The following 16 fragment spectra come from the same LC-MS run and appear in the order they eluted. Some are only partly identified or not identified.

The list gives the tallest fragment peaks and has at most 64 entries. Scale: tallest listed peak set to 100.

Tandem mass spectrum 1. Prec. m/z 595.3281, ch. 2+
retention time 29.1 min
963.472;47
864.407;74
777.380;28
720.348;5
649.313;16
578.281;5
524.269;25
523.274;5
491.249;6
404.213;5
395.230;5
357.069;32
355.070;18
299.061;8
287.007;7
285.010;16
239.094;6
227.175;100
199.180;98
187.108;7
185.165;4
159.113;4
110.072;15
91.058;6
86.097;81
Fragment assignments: 404.213 [y(3) +QEK], 491.249 [y(4) +S], 578.281 [y(5) +S], 649.313 [y(6) +A], 720.348 [y(7) +A], 777.380 [y(8) +G], 864.407 [y(9) +S], 963.472 [y(10) +V], 227.175 [b(2) +LL], 199.180 [a(2)], 159.113 [internal VS-CO], 187.108 [internal VS], 86.097 [imm. L/I]
Possible peptides: {"LLVSGAASSQEK": "probable, 90%"}
Mods: none
Intensity explained: 76%
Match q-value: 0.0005

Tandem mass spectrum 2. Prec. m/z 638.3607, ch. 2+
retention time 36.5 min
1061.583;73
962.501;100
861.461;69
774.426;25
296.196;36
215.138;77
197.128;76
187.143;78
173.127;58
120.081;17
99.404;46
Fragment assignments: 774.426 [y(7)], 861.461 [y(8) +S], 962.501 [y(9) +T], 1061.583 [y(10) +V], 215.138 [b(2) +LT], 197.128 [b(2)-H2O], 296.196 [b(3)-H2O], 187.143 [a(2)]
Possible peptides: {"LTVTSLQESGLK": "probable, 90%"}
Mods: none
Intensity explained: 82%
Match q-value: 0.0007

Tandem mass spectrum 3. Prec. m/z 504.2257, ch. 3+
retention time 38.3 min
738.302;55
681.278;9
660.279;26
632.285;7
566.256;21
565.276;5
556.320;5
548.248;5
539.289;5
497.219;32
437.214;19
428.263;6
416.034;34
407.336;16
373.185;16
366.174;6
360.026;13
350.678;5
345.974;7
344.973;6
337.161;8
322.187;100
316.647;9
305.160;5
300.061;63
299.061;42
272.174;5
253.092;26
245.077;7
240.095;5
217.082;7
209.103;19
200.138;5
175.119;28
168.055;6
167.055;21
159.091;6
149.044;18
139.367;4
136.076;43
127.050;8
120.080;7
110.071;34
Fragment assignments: 175.119 [y(1) +R], 322.187 [y(2) +F], 437.214 [y(3) +D], 566.256 [y(4) +E], 681.278 [y(5) +D], 738.302 [y(6) +G], 497.219 [b(4)], 660.279 [b(5) +Y], 305.160 [y(2)-NH3], 548.248 [y(4)-H2O], 632.285 [a(5)], 217.082 [internal DE-CO], 245.077 [internal DE], 253.092 [internal HD], 366.174 [internal LHD], 110.071 [imm. H], 120.080 [imm. F], 136.076 [imm. Y]
Possible peptides: {"MLHDYIGDEDFR": "secure, 99%"}
Mods: none
Intensity explained: 56%
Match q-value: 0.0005

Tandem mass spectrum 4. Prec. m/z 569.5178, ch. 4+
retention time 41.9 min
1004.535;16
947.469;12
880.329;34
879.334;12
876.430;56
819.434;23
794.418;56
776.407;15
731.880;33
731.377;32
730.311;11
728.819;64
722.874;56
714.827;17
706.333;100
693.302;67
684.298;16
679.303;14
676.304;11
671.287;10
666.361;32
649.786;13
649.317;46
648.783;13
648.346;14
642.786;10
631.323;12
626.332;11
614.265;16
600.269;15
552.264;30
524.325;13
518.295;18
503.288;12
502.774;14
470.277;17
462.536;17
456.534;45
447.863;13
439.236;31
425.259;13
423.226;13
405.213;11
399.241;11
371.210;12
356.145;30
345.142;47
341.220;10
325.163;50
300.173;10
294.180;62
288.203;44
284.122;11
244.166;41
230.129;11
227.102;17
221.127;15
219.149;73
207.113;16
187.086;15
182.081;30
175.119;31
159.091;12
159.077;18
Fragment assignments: 294.180 [y(2) +FK], 423.226 [y(3) +E], 552.264 [y(4) +E], 649.317 [y(5) +P], 325.163 [y(5)++], 706.333 [y(6) +G], 947.469 [y(9) +GAL], 159.077 [b(2) +AS], 614.265 [b(10)++], 693.302 [b(12)++ +TG], 462.536 [b(12)+++], 728.819 [b(13)++ +A], 405.213 [y(3)-H2O], 684.298 [b(12)-H2O++], 284.122 [internal GPE], 356.145 [internal PEE]
Possible peptides: {"ASFNHFDRDHTGALGPEEFK": "secure, 99%"}
Mods: none
Intensity explained: 34%
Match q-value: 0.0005

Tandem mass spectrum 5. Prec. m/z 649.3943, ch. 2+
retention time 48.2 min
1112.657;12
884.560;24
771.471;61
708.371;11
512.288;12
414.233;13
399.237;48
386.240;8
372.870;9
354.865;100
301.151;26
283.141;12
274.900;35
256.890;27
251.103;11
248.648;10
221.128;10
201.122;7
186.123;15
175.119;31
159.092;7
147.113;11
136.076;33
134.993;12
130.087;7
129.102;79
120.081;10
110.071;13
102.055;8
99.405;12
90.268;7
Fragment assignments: 147.113 [y(1) +K], 771.471 [y(7)], 386.240 [y(7)++], 884.560 [y(8) +I], 1112.657 [y(10) +DL], 186.123 [b(2) +GK], 301.151 [b(3) +D], 414.233 [b(4) +L], 129.102 [y(1)-H2O], 130.087 [y(1)-NH3], 283.141 [b(3)-H2O]
Possible peptides: {"GKDLIGVQNILK": "uncertain, 45%", "GKDLIGVQNLLK": "uncertain, 45%"}
Leucine and isoleucine cannot be told apart here.

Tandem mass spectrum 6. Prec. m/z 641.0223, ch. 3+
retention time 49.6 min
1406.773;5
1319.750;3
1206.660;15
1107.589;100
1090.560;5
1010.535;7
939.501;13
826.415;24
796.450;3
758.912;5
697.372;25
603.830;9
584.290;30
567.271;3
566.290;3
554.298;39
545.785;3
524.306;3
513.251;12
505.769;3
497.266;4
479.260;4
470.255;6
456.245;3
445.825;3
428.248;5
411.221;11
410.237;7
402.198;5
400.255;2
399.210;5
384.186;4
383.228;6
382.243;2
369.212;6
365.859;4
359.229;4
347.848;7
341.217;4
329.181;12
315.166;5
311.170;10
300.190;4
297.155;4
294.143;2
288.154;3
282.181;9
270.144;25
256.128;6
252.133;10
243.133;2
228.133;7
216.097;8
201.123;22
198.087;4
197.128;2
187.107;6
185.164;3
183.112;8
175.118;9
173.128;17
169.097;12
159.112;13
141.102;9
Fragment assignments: 175.118 [y(1) +R], 399.210 [y(3) +SH], 513.251 [y(4) +N], 584.290 [y(5) +A], 697.372 [y(6) +I], 826.415 [y(7) +E], 939.501 [y(8) +L], 470.255 [y(8)++], 1010.535 [y(9) +A], 505.769 [y(9)++], 1107.589 [y(10) +P], 554.298 [y(10)++], 1206.660 [y(11) +V], 603.830 [y(11)++], 1319.750 [y(12) +I], 1406.773 [y(13) +S], 201.123 [b(2) +IS], 288.154 [b(3) +S], 1090.560 [y(10)-NH3], 545.785 [y(10)-NH3++], 758.912 [y(14)-H2O++], 183.112 [b(2)-H2O], 270.144 [b(3)-H2O], 369.212 [b(4)-H2O], 497.266 [b(5)-H2O], 796.450 [b(8)-H2O], 173.128 [a(2)], 141.102 [internal PA-CO], 159.112 [internal SV-CO], 169.097 [internal PA], 187.107 [internal SV], 197.128 [internal VP], 198.087 [internal QS-H2O], 216.097 [internal QS], 228.133 [internal VQ], 243.133 [internal LE], 282.181 [internal PAL], 297.155 [internal SVQ-H2O], 300.190 [internal SIV], 311.170 [internal QSI-H2O], 315.166 [internal SVQ], 329.181 [internal QSI], 402.198 [internal SSVQ], 411.221 [internal PALE], 428.248 [internal VQSI], 524.306 [internal PALEI]
Possible peptides: {"ISSVQSIVPALEIANSHR": "secure, 99%"}
Mods: none
Intensity explained: 88%
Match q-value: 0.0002

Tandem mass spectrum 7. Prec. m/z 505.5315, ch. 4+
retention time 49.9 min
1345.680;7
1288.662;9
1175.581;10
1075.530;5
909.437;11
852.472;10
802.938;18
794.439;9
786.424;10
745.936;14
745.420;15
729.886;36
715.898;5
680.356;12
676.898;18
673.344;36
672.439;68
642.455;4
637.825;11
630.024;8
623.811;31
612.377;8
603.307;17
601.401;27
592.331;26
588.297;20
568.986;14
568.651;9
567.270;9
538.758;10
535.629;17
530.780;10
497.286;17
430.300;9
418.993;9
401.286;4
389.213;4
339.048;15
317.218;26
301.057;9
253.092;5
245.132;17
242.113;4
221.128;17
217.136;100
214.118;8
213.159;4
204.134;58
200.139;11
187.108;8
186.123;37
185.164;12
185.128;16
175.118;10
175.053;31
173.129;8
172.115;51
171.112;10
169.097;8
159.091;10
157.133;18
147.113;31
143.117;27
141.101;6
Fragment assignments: 147.113 [y(1) +K], 204.134 [y(2) +G], 317.218 [y(3) +L], 430.300 [y(4) +I], 642.455 [y(6) +LV], 612.377 [y(11)++], 676.898 [y(12)++ +E], 745.420 [y(13)++ +H], 497.286 [y(13)+++], 802.938 [y(14)++ +D], 535.629 [y(14)+++], 852.472 [y(15)++ +V], 568.651 [y(15)+++], 592.331 [y(16)+++ +A], 630.024 [y(17)+++ +L], 245.132 [b(2) +ML], 186.123 [y(2)-H2O], 187.108 [y(2)-NH3], 217.136 [a(2)], 568.986 [y(15)+++ iso1]
Possible peptides: {"MLAVDHENVRPDLVILGK": "secure, 99%"}
Mods: none
Intensity explained: 41%
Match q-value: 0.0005

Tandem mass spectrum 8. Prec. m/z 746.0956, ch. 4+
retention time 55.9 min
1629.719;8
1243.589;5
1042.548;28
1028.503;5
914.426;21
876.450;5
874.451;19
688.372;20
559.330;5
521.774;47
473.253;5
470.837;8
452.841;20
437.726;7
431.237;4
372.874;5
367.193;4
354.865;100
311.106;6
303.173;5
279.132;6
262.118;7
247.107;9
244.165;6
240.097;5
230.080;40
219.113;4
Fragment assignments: 303.173 [y(2) +QR], 431.237 [y(3) +Q], 559.330 [y(4) +K], 688.372 [y(5) +E], 874.451 [y(6) +W], 437.726 [y(6)++], 473.253 [y(7)++ +A], 1042.548 [y(8) +P], 521.774 [y(8)++], 311.106 [b(2) +YM(ox)], 247.107 [b(2)-CH4SO]
Possible peptides: {"YM(ox)EQEDTWDRDLLLDPAWEKQQR": "probable, 90%"}
Mods: oxidation on M2
Intensity explained: 38%
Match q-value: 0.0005

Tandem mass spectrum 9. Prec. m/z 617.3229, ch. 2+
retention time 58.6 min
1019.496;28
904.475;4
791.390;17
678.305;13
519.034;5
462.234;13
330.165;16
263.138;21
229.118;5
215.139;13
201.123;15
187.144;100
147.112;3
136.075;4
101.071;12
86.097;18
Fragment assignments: 147.112 [y(1) +K], 462.234 [y(3) +WE], 678.305 [y(5) +TD], 791.390 [y(6) +L], 904.475 [y(7) +L], 1019.496 [y(8) +D], 215.139 [b(2) +TI], 330.165 [b(3) +D], 187.144 [a(2)], 201.123 [internal ID-CO], 229.118 [internal ID], 86.097 [imm. L/I]
Possible peptides: {"TIDLLTDWEK": "secure, 99%"}
Mods: none
Intensity explained: 85%
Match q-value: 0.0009
Source protein: Cytoplasmic dynein 1 heavy chain 1 (dync1h1.L, A0A1L8F9X9)
Protein's organism: Xenopus laevis

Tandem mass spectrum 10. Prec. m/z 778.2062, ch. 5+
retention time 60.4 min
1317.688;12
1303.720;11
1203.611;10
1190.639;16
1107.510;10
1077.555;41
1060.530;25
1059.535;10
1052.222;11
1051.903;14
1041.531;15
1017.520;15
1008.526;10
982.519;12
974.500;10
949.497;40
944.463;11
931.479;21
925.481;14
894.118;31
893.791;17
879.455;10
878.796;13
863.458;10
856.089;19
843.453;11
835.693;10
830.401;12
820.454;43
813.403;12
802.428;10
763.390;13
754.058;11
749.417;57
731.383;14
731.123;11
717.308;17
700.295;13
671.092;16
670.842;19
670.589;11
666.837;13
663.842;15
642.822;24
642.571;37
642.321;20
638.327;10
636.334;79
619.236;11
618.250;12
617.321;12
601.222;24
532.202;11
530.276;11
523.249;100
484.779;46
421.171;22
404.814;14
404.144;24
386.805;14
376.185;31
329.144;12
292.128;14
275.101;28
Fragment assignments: 376.185 [y(3) +DNK], 523.249 [y(4) +F], 636.334 [y(5) +I], 749.417 [y(6) +L], 820.454 [y(7) +A], 949.497 [y(8) +E], 1077.555 [y(9) +Q], 1190.639 [y(10) +I], 1303.720 [y(11) +L], 1317.688 [y(22)++], 878.796 [y(22)+++], 292.128 [b(2) +QY], 421.171 [b(3) +E], 931.479 [y(8)-H2O], 1059.535 [y(9)-H2O], 1060.530 [y(9)-NH3], 530.276 [y(9)-H2O++], 275.101 [b(2)-NH3], 404.144 [b(3)-NH3], 532.202 [b(4)-NH3], 618.250 [b(5)-H2O], 619.236 [b(5)-NH3], 830.401 [b(7)-H2O], 1107.510 [b(9)-H2O], 666.837 [b(11)-H2O++], 329.144 [internal QEA]
Possible peptides: {"QYEQSVINYKPNIDKLEQQHQLIQEALIFDNK": "probable, 90%"}
Mods: none
Intensity explained: 53%
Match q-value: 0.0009

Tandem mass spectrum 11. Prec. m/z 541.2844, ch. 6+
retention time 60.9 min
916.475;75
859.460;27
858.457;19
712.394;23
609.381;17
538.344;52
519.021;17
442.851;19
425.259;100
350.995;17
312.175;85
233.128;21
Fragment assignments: 312.175 [y(2) +HR], 425.259 [y(3) +I], 538.344 [y(4) +L], 609.381 [y(5) +A], 712.394 [y(6) +C], 859.460 [y(7) +F], 916.475 [y(8) +G], 858.457 [y(15)++]
Possible peptides: {"TAPYKNVNIQNFHISWKDGLGFCALIHR": "probable, 90%"}
Mods: none
Intensity explained: 84%
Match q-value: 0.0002

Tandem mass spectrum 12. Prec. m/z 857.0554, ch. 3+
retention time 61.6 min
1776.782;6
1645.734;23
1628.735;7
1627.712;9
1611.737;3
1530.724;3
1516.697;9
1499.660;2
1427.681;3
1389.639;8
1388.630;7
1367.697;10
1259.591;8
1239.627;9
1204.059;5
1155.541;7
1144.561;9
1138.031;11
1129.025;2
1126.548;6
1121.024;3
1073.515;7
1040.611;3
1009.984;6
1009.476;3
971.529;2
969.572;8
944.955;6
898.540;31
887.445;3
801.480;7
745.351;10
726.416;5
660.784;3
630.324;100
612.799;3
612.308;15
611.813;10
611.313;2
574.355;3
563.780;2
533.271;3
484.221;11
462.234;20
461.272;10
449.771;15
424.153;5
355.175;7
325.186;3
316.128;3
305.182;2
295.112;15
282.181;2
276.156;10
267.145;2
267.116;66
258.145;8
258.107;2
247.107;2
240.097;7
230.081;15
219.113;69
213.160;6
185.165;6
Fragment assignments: 276.156 [y(2) +EK], 462.234 [y(3) +W], 533.271 [y(4) +A], 630.324 [y(5) +P], 745.351 [y(6) +D], 971.529 [y(8) +LL], 887.445 [y(14)++], 944.955 [y(15)++ +D], 1009.476 [y(16)++ +E], 1073.515 [y(17)++ +Q], 1138.031 [y(18)++ +E], 295.112 [b(2) +YM], 424.153 [b(3) +E], 258.145 [y(2)-H2O], 612.308 [y(5)-H2O], 1129.025 [y(18)-H2O++], 267.116 [a(2)], 240.097 [internal EQ-H2O], 258.107 [internal EQ], 316.128 [internal WE], 355.175 [internal PAW], 484.221 [internal PAWE], 1009.984 [y(16)++ iso1]
Possible peptides: {"YMEQEDTW(ox)DRDLLLDPAWEK": "secure, 99%"}
Mods: oxidation on W8
Intensity explained: 48%

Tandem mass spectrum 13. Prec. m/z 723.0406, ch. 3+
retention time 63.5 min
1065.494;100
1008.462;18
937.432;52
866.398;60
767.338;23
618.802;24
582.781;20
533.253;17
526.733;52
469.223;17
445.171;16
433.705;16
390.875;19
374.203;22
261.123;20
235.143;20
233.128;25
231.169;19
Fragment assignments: 231.169 [y(2) +LV], 767.338 [b(8)], 866.398 [b(9) +V], 433.705 [b(9)++], 937.432 [b(10) +A], 469.223 [b(10)++], 1008.462 [b(11) +A], 1065.494 [b(12) +G], 533.253 [b(12)++], 582.781 [b(13)++ +V], 233.128 [internal PY-CO], 261.123 [internal PY], 374.203 [internal PYL]
Possible peptides: {"AIEHSDGGVAAGVAVLDNPYLV": "probable, 90%"}
Mods: none
Intensity explained: 76%
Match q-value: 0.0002

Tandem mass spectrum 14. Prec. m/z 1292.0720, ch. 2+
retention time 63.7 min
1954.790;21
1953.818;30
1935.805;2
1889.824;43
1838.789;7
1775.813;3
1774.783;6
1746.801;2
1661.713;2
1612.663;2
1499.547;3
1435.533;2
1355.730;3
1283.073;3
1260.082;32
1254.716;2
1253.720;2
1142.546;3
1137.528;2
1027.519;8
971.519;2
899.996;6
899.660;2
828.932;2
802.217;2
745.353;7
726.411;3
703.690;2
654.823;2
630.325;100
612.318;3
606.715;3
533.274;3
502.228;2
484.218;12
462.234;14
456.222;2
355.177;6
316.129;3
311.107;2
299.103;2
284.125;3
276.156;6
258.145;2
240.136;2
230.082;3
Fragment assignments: 276.156 [y(2) +EK], 462.234 [y(3) +W], 533.274 [y(4) +A], 630.325 [y(5) +P], 745.353 [y(6) +D], 971.519 [y(8) +LL], 1355.730 [y(11) +RDL], 828.932 [y(13)++ +WD], 311.107 [b(2) +YM(ox)], 1499.547 [b(11)], 1838.789 [b(14) +LLL], 1953.818 [b(15) +D], 258.145 [y(2)-H2O], 612.318 [y(5)-H2O], 1435.533 [b(11)-CH4SO], 1661.713 [b(13)-CH4SO], 1774.783 [b(14)-CH4SO], 1889.824 [b(15)-CH4SO], 1935.805 [b(15)-H2O], 1283.073 [precursor-H2O++], 284.125 [internal DPA], 316.129 [internal WE], 355.177 [internal PAW], 484.218 [internal PAWE]
Possible peptides: {"YM(ox)EQEDDWDRDLLLDPAWEK": "secure, 99%"}
Mods: oxidation on M2
Intensity explained: 72%
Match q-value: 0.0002

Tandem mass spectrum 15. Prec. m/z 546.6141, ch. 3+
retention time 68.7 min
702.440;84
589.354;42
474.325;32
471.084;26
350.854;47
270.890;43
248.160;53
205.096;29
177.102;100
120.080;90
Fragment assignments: 248.160 [y(2) +TK], 474.325 [y(4) +II], 589.354 [y(5) +D], 702.440 [y(6) +I], 205.096 [b(2) +GF], 177.102 [a(2)], 120.080 [imm. F]
Possible peptides: {"GFGTDEDTIIDIITK": "probable, 90%"}
Mods: none
Intensity explained: 79%
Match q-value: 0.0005

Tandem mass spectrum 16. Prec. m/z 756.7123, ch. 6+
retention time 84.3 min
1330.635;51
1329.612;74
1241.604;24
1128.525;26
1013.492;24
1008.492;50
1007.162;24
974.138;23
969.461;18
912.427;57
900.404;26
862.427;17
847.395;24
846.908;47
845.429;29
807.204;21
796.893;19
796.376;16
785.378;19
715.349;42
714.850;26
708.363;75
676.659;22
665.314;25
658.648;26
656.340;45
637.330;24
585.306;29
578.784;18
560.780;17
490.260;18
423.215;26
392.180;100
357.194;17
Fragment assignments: 490.260 [y(5)], 637.330 [y(6) +F], 708.363 [y(7) +A], 845.429 [y(8) +H], 423.215 [y(8)++], 1008.492 [y(9) +Y], 1329.612 [y(12) +SSF], 665.314 [y(12)++], 714.850 [y(13)++ +V], 796.376 [y(14)++ +Y], 846.908 [y(15)++ +T], 912.427 [y(16)++ +M], 392.180 [b(3) +YLD], 357.194 [b(6)-NH3++], 585.306 [internal PKMLD], 656.340 [internal PKMLDA], 715.349 [y(13)++ iso1]
Possible peptides: {"YLDIPKMLDAEDIVNTARPDEKAIMTYVSSFYHAFSGAQK": "probable, 90%"}
Mods: none
Intensity explained: 64%
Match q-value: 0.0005

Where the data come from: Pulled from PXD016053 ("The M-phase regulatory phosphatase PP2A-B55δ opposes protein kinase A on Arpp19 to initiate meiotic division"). Organism of origin: Xenopus laevis. Proteins trypsin-digested overnight, desalted on ZipTip C18; nanoLC (50 cm PepMap C18, 98 min gradient) on Q Exactive Plus, full scan 70,000 resolution, HCD Top20 data-dependent MS/MS. Proteins were cut into peptides with trypsin. Tandem mass spectra were obtained on Q Exactive Plus.